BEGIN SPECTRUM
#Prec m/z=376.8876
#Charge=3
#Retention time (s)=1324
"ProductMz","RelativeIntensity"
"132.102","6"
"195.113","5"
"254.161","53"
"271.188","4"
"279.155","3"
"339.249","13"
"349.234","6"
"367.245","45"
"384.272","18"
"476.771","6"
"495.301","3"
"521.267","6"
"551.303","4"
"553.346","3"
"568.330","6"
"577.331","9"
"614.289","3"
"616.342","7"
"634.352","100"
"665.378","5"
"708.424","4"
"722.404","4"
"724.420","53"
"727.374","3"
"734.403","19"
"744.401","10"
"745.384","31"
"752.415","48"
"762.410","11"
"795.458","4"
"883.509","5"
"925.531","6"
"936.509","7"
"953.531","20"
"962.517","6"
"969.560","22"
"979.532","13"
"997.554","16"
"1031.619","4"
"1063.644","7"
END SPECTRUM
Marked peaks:
y6	634.352
b2	254.161
b3	367.245
y7-NH3	745.384
a9	969.560
b9	997.554
a3	339.249
y7	762.410
y7-H2O	744.401
y5	577.331
y6-H2O	616.342
y1	132.102
b3-H2O	349.234
b7	795.458
b4	495.301
Proposed peptide: RPIQGSRTTI, probability 99%
Modified residues: none | Molecular formula: C47H85N17O15 | Precursor error: -0.1 ppm | Intensity explained: 56% | Bond coverage: 6 of 9 | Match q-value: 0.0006 | Measured neutral mass: 1127.641 Da | Stretches of unproven order: R1-P2, S6-R7

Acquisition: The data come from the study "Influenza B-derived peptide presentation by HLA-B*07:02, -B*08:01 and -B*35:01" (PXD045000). The sample analysed here came from Homo sapiens. Sample conditions: strain: C1R.B*07:02; material: B-lymphoblastoid cells; genotype: transfected with HLA-B*07:02; treatment: uninfected; extract: HLA class I peptides immunopurified with W6/32 antibody; fraction: pool 8. Protease: none. Recorded on Q Exactive.